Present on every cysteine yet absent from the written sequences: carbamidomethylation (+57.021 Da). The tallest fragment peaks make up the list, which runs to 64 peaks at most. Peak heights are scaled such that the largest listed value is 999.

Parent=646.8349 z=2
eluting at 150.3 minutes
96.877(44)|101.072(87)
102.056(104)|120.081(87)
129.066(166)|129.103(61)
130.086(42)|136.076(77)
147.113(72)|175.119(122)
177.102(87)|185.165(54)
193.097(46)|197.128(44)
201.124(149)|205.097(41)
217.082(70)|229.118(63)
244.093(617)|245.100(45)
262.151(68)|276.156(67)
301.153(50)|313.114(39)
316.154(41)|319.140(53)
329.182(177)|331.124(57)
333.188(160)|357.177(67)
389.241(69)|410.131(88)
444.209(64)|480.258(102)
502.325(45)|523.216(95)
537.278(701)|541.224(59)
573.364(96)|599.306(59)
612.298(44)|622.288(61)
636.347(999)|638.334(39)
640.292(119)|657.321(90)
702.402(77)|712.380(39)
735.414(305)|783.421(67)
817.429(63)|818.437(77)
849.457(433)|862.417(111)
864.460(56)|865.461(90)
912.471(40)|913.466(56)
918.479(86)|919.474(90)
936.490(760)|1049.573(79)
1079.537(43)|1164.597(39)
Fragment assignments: 175.119 -> y1 +R; 262.151 -> y2 +S; 333.188 -> y3 +A; 480.258 -> y4 +F; 537.278 -> y5 +G; 636.347 -> y6 +V; 735.414 -> y7 +V; 849.457 -> y8 +N; 936.490 -> y9 +S; 1049.573 -> y10 +L; 1164.597 -> y11 +D; 129.066 -> b2 +GA; 244.093 -> b3 +D; 357.177 -> b4 +L; 444.209 -> b5 +S; 657.321 -> b7 +NV; 918.479 -> y9-H2O; 541.224 -> b6-NH3; 640.292 -> b7-NH3; 101.072 -> a2; 329.182 -> a4; 177.102 -> int(GF-CO); 201.124 -> int(LS); 205.097 -> int(GF); 229.118 -> int(DL); 301.153 -> int(SNV); 120.081 -> imm(F)
Proposed sequence: GADLSNVVGFASR (99%)
Mods: none
Theoretical neutral mass: 1291.6521 Da
Error: +2.5 ppm
Intensity explained: 71%
Backbone bonds with an ion: 11 of 12
Measured neutral mass: 1291.655 Da

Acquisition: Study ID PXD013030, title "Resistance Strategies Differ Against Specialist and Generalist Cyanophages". Recorded for this sample: organism: Synechococcus; treatment: cyanophage infection. The proteins underwent trypsin digestion. Instrument and fragmentation method: Q Exactive, HCD.